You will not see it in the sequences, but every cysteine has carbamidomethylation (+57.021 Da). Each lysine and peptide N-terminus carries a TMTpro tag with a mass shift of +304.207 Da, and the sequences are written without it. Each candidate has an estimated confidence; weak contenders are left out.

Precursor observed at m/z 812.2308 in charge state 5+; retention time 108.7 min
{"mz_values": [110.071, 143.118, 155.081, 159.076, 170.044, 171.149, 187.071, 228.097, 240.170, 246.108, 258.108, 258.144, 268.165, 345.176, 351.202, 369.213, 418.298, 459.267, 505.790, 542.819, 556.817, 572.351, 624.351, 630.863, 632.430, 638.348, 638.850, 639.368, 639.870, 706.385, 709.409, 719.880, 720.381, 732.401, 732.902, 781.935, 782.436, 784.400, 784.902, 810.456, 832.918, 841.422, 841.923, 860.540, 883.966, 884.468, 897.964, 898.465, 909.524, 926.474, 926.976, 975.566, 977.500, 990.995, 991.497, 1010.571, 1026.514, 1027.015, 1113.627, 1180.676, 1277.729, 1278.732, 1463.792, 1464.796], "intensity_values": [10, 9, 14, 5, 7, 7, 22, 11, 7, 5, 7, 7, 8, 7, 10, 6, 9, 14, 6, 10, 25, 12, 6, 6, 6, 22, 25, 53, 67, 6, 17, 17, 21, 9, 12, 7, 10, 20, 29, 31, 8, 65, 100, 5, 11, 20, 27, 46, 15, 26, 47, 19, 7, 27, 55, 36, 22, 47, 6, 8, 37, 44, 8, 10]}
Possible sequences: {"ILTVEDHYYEGGIGEAVSSAVVGEPGITVTHLAVNR": "99%"}
Modifications: only the fixed ones
Elemental formula: C174[13C]7H287N45[15N]2O58
Precursor error: +1.2 ppm
Source protein: Transketolase (TKT, P29401)
Position in protein: 556-591
Species: Homo sapiens
Order not shown by the fragments: L2-T3, V4-E5, V17-V21, G23-E24, G26-I27, A33-R36
Interpreted peaks: 110.07 imm(H), 155.08 internal PG, 159.08 internal SA, 187.07 internal EG, 228.10 internal SSA-H2O, 246.11 internal SSA, 258.11 internal GEA, 258.14 internal AVS, 268.17 internal PGI, 345.18 internal AVSS, 369.21 internal PGIT, 418.30 b1, 459.27 y4, 505.79 y9++, 556.82 b7++, 572.35 y5, 632.43 b3, 638.35 b8++, 638.85 b8++ isotope, 639.37 y12++, 639.87 y12++ isotope, 709.41 y6, 719.88 b9++, 720.38 b9++ isotope, 732.40 y14++, 732.90 y14++ isotope, 781.94 y15++, 782.44 y15++ isotope, 784.40 b10++, 784.90 b10++ isotope, 810.46 y7, 841.42 b12++, 841.92 b12++ isotope, 860.54 b5, 897.96 b13++, 898.47 b13++ isotope, 909.52 y8, 926.47 b14++, 926.98 b14++ isotope, 975.57 b6, 991.00 b15++, 991.50 b15++ isotope, 1010.57 y9, 1026.51 b16++, 1027.02 b16++ isotope, 1180.68 y11, 1277.73 y12, 1278.73 y12 isotope, 1463.79 y14, 1464.80 y14 isotope

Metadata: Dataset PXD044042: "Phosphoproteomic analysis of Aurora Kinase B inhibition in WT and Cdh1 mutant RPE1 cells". The biological material was derived from Homo sapiens. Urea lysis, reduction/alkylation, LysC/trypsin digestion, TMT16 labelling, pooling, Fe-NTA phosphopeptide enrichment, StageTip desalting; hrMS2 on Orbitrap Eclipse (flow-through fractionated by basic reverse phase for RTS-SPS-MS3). The sample: strain: RPE1; material: cells; tmt mix: wild type and Cdh1 mutant, barasertib and untreated. Enzymatic digestion was performed using trypsin. Measured on Orbitrap Eclipse (HCD).